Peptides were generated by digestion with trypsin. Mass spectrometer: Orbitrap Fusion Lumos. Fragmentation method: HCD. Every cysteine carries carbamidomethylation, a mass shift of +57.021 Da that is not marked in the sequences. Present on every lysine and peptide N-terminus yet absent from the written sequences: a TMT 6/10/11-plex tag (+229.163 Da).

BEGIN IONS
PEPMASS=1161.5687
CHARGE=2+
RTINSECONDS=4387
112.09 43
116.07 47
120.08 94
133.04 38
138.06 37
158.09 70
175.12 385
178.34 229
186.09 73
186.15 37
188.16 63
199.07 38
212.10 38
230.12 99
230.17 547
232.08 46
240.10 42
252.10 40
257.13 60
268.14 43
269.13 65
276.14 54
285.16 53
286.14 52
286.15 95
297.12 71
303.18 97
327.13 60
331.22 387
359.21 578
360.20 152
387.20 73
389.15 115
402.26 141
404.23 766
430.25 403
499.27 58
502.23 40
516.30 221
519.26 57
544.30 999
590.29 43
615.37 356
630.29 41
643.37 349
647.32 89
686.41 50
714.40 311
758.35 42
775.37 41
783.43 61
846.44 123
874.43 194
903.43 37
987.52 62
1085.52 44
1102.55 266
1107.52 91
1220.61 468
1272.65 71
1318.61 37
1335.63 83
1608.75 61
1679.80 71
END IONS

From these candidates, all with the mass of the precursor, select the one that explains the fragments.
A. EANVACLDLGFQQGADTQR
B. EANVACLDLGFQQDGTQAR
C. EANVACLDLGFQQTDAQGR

Option A, EANVACLDLGFQQGADTQR. Totals of matched b and y ions: 22 for A, 18 for B and 19 for C.

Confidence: 99%
Interpreted peaks: 544.30 is b3 | 404.23 is y3 | 359.21 is b1 | 230.17 is whole tag | 1220.61 is y11 | 430.25 is b2 | 331.22 is a1 | 175.12 is y1 | 615.37 is a4 | 643.37 is b4 | 714.40 is b5 | 1102.55 is b8 | 516.30 is a3 | 874.43 is b6 | 402.26 is a2 | 846.44 is a6 | 389.15 is int. CLD | 230.12 is int. TQ | 303.18 is y2 | 286.15 is y2-NH3 | 120.08 is Imm-F | 1107.52 is y10 | 647.32 is y6 | 1335.63 is y12 | 186.09 is int. AN | 387.20 is y3-NH3 | 1679.80 is y15 | 1272.65 is b10 | 158.09 is y1-NH3 | 987.52 is b7 | 1608.75 is y14 | 257.13 is int. QQ | 519.26 is y4 | 276.14 is int. FQ | 285.16 is int. ANV | 286.14 is int. DLG | 686.41 is a5 | 232.08 is int. AC | 1085.52 is b8-NH3 | 112.09 is Imm-R-NH3 | 590.29 is y5 | 758.35 is y7-NH3 | 630.29 is y6-NH3 | 775.37 is y7 | 502.23 is y4-NH3 | 133.04 is Imm-C(cam) | 212.10 is int. TQ-H2O | 903.43 is y8 | 1318.61 is y12-NH3